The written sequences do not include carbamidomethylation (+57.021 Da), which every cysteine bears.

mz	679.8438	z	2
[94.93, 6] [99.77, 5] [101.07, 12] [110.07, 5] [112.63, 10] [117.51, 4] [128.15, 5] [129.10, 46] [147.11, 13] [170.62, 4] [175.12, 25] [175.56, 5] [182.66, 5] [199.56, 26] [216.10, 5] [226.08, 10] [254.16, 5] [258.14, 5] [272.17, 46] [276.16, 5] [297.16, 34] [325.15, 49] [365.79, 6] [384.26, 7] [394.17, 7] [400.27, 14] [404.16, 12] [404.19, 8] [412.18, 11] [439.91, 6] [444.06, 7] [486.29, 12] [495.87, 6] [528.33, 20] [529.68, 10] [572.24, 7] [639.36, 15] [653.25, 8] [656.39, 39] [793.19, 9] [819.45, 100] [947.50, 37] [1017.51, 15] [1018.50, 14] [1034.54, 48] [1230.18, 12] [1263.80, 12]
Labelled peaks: [(175.12, "y_1 +R"), (272.17, "y_2 +P"), (400.27, "y_3 +K"), (528.33, "y_4 +Q"), (656.39, "y_5 +Q"), (819.45, "y_6 +Y"), (947.50, "y_7 +Q"), (1034.54, "y_8 +S"), (226.08, "b_2 +[Gln->pyro-Glu]-QN"), (325.15, "b_3 +V"), (412.18, "b_4 +S"), (254.16, "y_2-H2O"), (639.36, "y_5-NH3"), (1017.51, "y_8-NH3"), (394.17, "b_4-H2O"), (297.16, "a_3"), (216.10, "int(SQ)"), (101.07, "Q immonium")]
ID: [Gln->pyro-Glu]-QNVSQYQQKPR - almost certain
Mods: cyclisation to pyroglutamate on the N-terminus; Chemical formula: C58H91N19O19; Precursor mass error: -0.6 ppm; Bond coverage: 9 of 10; Order not fixed by the main ion series: Q1-N2

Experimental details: The sample was prepared from Schistosoma mansoni. Sample details: material: esophageal fragment; time: adult, 45 days after mouse infection. Digestion was done with trypsin.